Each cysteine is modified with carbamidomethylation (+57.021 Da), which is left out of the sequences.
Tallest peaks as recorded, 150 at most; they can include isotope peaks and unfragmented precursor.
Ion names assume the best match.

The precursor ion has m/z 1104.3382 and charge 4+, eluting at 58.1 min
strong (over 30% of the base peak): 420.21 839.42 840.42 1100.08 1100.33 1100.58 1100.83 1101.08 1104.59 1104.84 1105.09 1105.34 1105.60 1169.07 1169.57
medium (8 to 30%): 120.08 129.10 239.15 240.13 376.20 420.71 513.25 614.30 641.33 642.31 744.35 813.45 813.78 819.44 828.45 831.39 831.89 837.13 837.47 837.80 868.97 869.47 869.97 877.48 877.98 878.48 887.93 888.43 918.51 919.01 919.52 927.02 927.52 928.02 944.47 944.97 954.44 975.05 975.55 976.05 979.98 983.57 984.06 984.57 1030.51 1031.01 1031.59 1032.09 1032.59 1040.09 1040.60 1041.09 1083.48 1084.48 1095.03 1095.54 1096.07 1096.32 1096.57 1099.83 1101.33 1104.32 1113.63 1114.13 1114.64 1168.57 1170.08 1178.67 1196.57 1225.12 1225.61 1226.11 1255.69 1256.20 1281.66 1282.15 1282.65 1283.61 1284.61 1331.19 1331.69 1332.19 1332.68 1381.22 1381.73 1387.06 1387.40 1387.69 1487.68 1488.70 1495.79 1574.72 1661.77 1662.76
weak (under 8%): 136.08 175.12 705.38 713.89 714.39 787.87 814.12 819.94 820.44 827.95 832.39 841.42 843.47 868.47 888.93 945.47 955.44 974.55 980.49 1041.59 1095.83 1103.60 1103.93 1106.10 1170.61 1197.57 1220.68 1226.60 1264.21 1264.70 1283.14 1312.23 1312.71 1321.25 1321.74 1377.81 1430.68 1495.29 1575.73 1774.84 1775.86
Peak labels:
- 175.12: y1 +R
- 376.20: y3 +SN
- 513.25: y4 +H
- 614.30: y5 +T
- 839.42: y7 +PQ
- 420.21: y7^2+
- 954.44: y8 +D
- 1083.48: y9 +E
- 1196.57: y10 +L
- 1283.61: y11 +S
- 642.31: y11^2+
- 1430.68: y12 +F
- 1487.68: y13 +G
- 744.35: y13^2+
- 1574.72: y14 +S
- 787.87: y14^2+
- 1661.77: y15 +S
- 831.39: y15^2+
- 1774.84: y16 +L
- 887.93: y16^2+
- 944.47: y17^2+ +L
- 979.98: y18^2+ +A
- 1030.51: y19^2+ +T
- 1095.03: y20^2+ +E
- 1168.57: y21^2+ +F
- 1225.12: y22^2+ +L
- 1281.66: y23^2+ +L
- 1331.19: y24^2+ +V
- 713.89: b13^2+
- 827.95: b15^2+ +DL
- 877.48: b16^2+ +V
- 927.02: b17^2+ +V
- 983.57: b18^2+ +L
- 1040.09: b19^2+ +L
- 1113.63: b20^2+ +F
- 1264.21: b23^2+ +ETA
- 918.51: b25^3+ +LL
- 239.15: b2-H2O
- 240.13: b2-NH3
- 641.33: b12-NH3^2+
- 705.38: b13-NH3^2+
- 868.47: b16-H2O^2+
- 868.97: b16-NH3^2+
- 974.55: b18-H2O^2+
- 975.05: b18-NH3^2+
- 1031.59: b19-NH3^2+
- 1255.69: b23-NH3^2+
- 1312.23: b24-NH3^2+
- 1099.83: precursor-H2O^4+
- 1100.08: precursor-NH3^4+
- 120.08: F immonium
- 420.71: y7^2+ M+1
- 714.39: b13^2+ M+1
- 828.45: b15^2+ M+1
- 840.42: y7 M+1
- 841.42: y7 M+2
- 869.47: b16-NH3^2+ M+1
- 869.97: b16-NH3^2+ M+2
- 877.98: b16^2+ M+1
- 878.48: b16^2+ M+2
- 888.43: y16^2+ M+1
- 888.93: y16^2+ M+2
- 927.52: b17^2+ M+1
- 928.02: b17^2+ M+2
- 944.97: y17^2+ M+1
- 945.47: y17^2+ M+2
- 955.44: y8 M+1
- 975.55: b18-NH3^2+ M+1
- 976.05: b18-NH3^2+ M+2
- 980.49: y18^2+ M+1
- 1031.01: y19^2+ M+1
- 1032.09: b19-NH3^2+ M+1
- 1032.59: b19-NH3^2+ M+2
- 1040.60: b19^2+ M+1
- 1100.33: precursor-NH3^4+ M+1
- 1100.58: precursor-NH3^4+ M+2
- 1100.83: precursor-NH3^4+ M+3
- 1114.13: b20^2+ M+1
- 1114.64: b20^2+ M+2
- 1169.07: y21^2+ M+1
- 1169.57: y21^2+ M+2
- 1170.08: y21^2+ M+3
- 1197.57: y10 M+1
- 1225.61: y22^2+ M+1
- 1226.11: y22^2+ M+2
- 1256.20: b23-NH3^2+ M+1
- 1282.15: y23^2+ M+1
- 1282.65: y23^2+ M+2
- 1284.61: y11 M+1
- 1331.69: y24^2+ M+1
- 1332.19: y24^2+ M+2
- 1332.68: y24^2+ M+3
- 1575.73: y14 M+1
- 1662.76: y15 M+1
- 1775.86: y16 M+1
Suggested sequence: QKAEADKNDKAVKDLVVLLFETALLSSGFSLEDPQTHSNR (probable)
Modifications: none; Elemental formula: C193H313N53O65; Intensity explained: 65%; Organism: Homo sapiens; Observed mass: 4413.324 Da; Order taken from the database: Q1-K13, D14-L15, P34-Q35, S38-N39

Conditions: Origin (species): Homo sapiens. Cleaved with trypsin. The technique used to fragment the peptides was HCD.